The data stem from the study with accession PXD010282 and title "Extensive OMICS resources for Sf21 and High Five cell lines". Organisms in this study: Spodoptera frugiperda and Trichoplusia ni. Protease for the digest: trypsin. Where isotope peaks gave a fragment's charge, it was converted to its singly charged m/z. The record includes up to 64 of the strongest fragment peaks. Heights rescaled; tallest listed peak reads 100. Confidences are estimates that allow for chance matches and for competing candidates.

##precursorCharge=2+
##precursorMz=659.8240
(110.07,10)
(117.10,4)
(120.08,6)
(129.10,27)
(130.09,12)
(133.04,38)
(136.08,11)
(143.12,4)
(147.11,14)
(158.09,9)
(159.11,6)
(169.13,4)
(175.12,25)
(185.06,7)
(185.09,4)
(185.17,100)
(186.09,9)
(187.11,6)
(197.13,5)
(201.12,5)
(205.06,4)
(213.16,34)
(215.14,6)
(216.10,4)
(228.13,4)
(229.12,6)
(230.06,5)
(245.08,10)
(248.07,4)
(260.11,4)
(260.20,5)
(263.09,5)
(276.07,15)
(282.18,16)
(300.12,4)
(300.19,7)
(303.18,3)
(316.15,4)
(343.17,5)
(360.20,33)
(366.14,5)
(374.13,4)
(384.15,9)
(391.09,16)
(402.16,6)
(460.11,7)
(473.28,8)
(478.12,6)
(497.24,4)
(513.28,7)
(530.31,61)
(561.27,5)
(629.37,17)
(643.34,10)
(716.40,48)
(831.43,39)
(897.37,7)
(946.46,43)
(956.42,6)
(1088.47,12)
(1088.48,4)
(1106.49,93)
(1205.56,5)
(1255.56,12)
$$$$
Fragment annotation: y1+ +R (175.12), y2+ +Q (303.18), y3+ +G (360.20), y4+ +I (473.28), y5+ +G (530.31), y6+ +V (629.37), y7+ +S (716.40), y8+ +D (831.43), y9+ +D (946.46), y10+ +C(+57.02) (1106.49), y11+ +V (1205.56), b2+ +LV (213.16), y1-NH3+ (158.09), y3-NH3+ (343.17), y5-NH3+ (513.28), y10-H2O+ (1088.48), a2+ (185.17), SV-CO internal (159.11), GQ internal (186.09), SV internal (187.11), GIG internal (228.13), C(+57.02)D-CO internal (248.07), VC(+57.02) internal (260.11), C(+57.02)D internal (276.07), C(+57.02)DD internal (391.09), C(+57.02)DDS internal (478.12), imm. C(cam) (133.04)
What it could be:
1. LVC(+57.02)DDSVGIGQR (99%)
Formula: C53H91N17O20S
Calculated mass: 1317.6347 Da
Error: -0.9 ppm
Share of listed intensity explained: 70%
Observed mass: 1317.633 Da